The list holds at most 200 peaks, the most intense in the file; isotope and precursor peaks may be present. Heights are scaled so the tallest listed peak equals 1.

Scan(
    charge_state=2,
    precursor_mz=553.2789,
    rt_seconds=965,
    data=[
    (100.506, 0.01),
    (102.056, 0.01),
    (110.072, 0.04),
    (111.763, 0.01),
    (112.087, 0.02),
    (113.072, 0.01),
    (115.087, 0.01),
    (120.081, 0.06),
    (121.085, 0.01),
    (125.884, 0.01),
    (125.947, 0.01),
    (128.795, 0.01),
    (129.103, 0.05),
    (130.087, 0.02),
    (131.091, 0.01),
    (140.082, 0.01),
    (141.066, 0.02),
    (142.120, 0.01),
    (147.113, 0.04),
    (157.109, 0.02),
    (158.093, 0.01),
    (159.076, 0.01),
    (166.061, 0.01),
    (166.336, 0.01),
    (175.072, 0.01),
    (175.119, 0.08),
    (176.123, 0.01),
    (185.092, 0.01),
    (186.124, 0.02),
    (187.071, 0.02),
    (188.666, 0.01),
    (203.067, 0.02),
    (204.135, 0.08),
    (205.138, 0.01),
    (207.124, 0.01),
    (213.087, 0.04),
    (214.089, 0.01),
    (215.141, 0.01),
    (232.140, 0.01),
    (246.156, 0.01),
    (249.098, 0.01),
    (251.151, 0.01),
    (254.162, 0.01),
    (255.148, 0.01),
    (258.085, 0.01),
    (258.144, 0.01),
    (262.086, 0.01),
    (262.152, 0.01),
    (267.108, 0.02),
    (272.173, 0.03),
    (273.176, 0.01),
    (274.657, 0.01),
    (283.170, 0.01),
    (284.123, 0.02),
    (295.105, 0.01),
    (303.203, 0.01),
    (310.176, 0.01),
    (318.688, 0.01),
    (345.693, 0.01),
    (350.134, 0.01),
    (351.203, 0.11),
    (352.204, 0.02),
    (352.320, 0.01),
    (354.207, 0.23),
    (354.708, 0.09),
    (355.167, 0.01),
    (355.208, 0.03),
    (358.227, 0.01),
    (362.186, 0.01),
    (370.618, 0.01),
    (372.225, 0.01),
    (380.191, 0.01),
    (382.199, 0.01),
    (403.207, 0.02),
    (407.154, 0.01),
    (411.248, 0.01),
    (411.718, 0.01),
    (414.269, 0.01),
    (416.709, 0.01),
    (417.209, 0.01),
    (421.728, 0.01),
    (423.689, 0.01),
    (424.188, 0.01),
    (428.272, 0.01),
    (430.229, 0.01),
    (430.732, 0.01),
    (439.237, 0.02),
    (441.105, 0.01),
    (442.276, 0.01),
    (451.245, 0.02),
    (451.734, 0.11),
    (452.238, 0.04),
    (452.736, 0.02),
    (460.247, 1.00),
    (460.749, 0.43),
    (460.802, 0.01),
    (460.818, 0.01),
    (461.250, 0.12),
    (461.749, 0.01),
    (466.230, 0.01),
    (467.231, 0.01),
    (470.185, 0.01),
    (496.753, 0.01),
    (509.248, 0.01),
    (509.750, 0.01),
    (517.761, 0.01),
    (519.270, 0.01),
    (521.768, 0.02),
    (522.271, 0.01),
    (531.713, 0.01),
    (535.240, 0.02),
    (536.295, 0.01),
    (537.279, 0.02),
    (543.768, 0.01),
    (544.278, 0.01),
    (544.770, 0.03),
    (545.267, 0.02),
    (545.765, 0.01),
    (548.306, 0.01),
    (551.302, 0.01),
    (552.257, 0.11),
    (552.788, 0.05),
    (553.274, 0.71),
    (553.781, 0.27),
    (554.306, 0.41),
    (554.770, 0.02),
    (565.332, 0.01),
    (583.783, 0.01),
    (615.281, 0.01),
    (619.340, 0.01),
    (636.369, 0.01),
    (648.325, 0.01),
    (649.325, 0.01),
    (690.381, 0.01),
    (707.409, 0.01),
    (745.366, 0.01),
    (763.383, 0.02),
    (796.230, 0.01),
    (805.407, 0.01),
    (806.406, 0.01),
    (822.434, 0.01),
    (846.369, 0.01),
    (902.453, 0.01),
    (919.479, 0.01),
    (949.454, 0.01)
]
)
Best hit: ADPDAAHRPR 99%
Modified residues: none | Elemental formula: C45H72N18O15 | Calculated mass: 1104.5425 Da | Mass error: +0.7 ppm | Precursor neutral mass: 1104.543 Da | Residues whose order the peaks leave open: none
Fragment matches:
460.25 → y8++
460.75 → y8++ iso1
354.21 → y6++
461.25 → y8++ iso2
451.73 → y8-NH3++
354.71 → y6++ iso1
175.12 → y1
452.24 → y8-NH3++ iso1
110.07 → imm H
213.09 → internal-DP
272.17 → y2
544.77 → parent-NH3++
355.21 → y6++ iso2
112.09 → imm R-NH3
284.12 → b3
451.25 → y8-H2O++
187.07 → b2
545.27 → parent-NH3++ iso1
452.74 → y8-NH3++ iso2
403.21 → y7-NH3++
157.11 → y1-H2O
805.41 → y7-NH3
619.34 → y5-NH3
544.28 → parent-H2O++
548.31 → y4-NH3
185.09 → internal-DP-CO
636.37 → y5
565.33 → y4
690.38 → y6-NH3
345.69 → y6-NH3++
159.08 → a2
822.43 → y7
902.45 → y8-NH3
648.33 → internal-PDAAHR
411.25 → y3-NH3
517.76 → y9++
411.72 → y7++
509.75 → y9-NH3++ iso1
273.18 → y2 iso1
509.25 → y9-NH3++
176.12 → y1 iso1
310.18 → y5-NH3++
919.48 → y8
158.09 → y1-NH3
255.15 → y2-NH3
806.41 → y7-NH3 iso1
318.69 → y5++
545.77 → parent-NH3++ iso2
470.19 → b5
707.41 → y6
649.33 → internal-PDAAHR iso1
461.75 → y8++ iso3
428.27 → y3
254.16 → y2-H2O
214.09 → internal-DP iso1

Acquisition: Sample: Homo sapiens. The sample: material: cells; extract: HLA class I bound peptides (immunoprecipitation); fraction: SCX fraction 2. The peptide ions were fragmented by HCD.